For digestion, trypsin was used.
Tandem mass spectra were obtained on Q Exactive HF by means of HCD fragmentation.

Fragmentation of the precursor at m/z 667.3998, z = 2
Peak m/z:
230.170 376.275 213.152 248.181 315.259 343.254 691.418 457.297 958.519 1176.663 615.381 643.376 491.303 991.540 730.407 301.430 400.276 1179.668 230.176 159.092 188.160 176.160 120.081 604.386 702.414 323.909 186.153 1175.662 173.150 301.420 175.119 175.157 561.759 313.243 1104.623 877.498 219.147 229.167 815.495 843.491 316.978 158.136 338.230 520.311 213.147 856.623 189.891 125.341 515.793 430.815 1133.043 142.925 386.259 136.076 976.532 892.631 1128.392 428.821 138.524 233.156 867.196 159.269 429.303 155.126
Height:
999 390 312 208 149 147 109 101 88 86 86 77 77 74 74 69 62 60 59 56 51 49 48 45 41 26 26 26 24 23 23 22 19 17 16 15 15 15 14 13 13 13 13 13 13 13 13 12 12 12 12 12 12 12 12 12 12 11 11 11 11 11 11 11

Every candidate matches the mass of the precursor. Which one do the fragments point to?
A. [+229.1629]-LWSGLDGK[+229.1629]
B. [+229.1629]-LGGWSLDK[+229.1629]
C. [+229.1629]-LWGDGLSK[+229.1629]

Option: B; peptide: [+229.1629]-LGGWSLDK[+229.1629].

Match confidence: near certain
Peak identities: 159.092 is Imm-W, 230.170 is tag ion, 315.259 is a1, 343.254 is b1, 376.275 is y1, 400.276 is b2, 429.303 is a3, 457.297 is b3, 491.303 is y2, 604.386 is y3, 615.381 is a4, 643.376 is b4, 691.418 is y4, 702.414 is a5, 730.407 is b5, 815.495 is a6, 843.491 is b6, 877.498 is y5, 958.519 is b7, 991.540 is y7